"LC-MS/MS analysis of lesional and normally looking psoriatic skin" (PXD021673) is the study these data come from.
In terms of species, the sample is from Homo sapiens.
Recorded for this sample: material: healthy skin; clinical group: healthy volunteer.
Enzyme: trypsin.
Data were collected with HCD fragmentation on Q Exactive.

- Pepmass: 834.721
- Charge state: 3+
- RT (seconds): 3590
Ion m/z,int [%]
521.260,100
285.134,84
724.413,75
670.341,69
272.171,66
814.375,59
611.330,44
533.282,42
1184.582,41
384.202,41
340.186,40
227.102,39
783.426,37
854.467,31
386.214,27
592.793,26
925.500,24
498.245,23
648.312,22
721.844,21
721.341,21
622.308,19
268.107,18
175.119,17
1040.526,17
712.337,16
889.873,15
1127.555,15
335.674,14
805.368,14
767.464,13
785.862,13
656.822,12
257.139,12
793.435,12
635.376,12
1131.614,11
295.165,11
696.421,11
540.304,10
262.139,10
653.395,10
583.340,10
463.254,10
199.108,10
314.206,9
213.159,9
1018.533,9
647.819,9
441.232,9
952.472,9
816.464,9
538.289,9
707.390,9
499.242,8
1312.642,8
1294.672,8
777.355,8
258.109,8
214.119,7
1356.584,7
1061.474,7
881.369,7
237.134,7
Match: FHVNLLC[Trioxidation]GEEQGSDAALHFNPR, probability 90%
Monoisotopic mass: 2501.1394 Da | Share of listed intensity explained: 70% | Bonds covered: 20 of 21 | Species: Homo sapiens | Neutral mass: 2501.141 Da | Order not shown by the fragments: F1-H2
Annotation:
285.134  b2
724.413  b6
670.341  y5
272.171  y2
814.375  y15(2+)
611.330  b5
533.282  y4
1184.582  y11
384.202  b3
783.426  y6
854.467  y7
386.214  y3
592.793  y11(2+)
925.500  y8
498.245  b4
648.312  y12-NH3(2+)
721.844  y13(2+) iso1
721.341  y13(2+)
175.119  y1
1040.526  y9
712.337  y13-H2O(2+)
889.873  y16(2+)
1127.555  y10
335.674  y5(2+)
805.368  y15-H2O(2+)
785.862  y14(2+)
656.822  y12(2+)
257.139  a2
696.421  a6
463.254  y8(2+)
647.819  y12-H2O(2+)
707.390  b6-NH3
1312.642  y12
777.355  y14-NH3(2+)
258.109  int. EQ
214.119  int. VN
1061.474  b9
237.134  int. HV